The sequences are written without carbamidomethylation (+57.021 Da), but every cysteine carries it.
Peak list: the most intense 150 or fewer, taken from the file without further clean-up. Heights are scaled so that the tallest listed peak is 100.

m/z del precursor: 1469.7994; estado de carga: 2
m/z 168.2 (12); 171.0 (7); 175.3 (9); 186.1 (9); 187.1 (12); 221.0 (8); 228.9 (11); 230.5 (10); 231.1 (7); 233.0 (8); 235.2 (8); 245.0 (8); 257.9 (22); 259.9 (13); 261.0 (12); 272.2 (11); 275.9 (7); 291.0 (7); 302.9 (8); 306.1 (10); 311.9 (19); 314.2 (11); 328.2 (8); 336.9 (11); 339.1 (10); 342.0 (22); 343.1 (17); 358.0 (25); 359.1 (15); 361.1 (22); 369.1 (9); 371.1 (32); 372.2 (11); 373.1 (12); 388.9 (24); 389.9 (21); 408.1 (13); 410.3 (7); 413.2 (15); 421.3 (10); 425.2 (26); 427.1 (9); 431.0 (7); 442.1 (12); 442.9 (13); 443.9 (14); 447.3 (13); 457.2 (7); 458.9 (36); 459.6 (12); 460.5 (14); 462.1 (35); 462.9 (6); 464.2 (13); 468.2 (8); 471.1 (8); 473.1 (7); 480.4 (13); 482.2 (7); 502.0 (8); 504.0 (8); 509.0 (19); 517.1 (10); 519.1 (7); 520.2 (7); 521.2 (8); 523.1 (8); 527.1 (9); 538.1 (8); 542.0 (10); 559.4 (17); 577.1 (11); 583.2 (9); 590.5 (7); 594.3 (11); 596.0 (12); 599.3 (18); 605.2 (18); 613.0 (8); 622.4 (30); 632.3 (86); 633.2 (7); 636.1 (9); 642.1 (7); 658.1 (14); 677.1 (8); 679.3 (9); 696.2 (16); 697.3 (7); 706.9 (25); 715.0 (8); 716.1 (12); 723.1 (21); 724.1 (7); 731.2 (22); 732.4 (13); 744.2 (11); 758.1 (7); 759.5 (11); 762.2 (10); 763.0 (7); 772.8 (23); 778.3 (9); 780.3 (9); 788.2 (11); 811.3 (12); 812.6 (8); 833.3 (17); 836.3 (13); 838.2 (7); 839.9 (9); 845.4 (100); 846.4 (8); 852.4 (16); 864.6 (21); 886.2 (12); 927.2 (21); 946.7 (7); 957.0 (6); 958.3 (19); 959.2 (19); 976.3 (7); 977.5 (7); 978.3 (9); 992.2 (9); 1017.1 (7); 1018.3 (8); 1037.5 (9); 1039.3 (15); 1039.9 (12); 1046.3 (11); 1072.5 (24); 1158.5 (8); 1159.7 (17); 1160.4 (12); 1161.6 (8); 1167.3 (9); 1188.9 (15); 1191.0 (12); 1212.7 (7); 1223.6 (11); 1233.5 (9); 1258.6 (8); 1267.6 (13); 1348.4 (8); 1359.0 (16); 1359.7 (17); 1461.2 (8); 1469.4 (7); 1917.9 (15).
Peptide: STSIVGLTDEYTALESLSLINVGLTTLK [90%]
Modified residues: none; Formula: C130H220N30O46; Mass error: +1.5 ppm; Backbone bonds with an ion: 12 of 27; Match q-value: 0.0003
Interpreted peaks:
259.9 y2
361.1 y3
462.1 y4
632.3 y6
845.4 y8
958.3 y9
1158.5 y11
744.2 y14(2+)
836.3 y16(2+)
275.9 b3
388.9 b4
658.1 b7
1267.6 b12
171.0 b2-H2O
257.9 b3-H2O
371.1 b4-H2O
527.1 b6-H2O
517.1 a6
731.2 y7 or a8
372.2 b4-H2O isotope
462.9 y4 isotope
633.2 y6 isotope

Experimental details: Species in the dataset: Drosophila melanogaster and Homo sapiens. The protease used was trypsin. Recorded on Orbitrap Fusion. Fragments were measured at unit resolution, so match them within 0.5 m/z.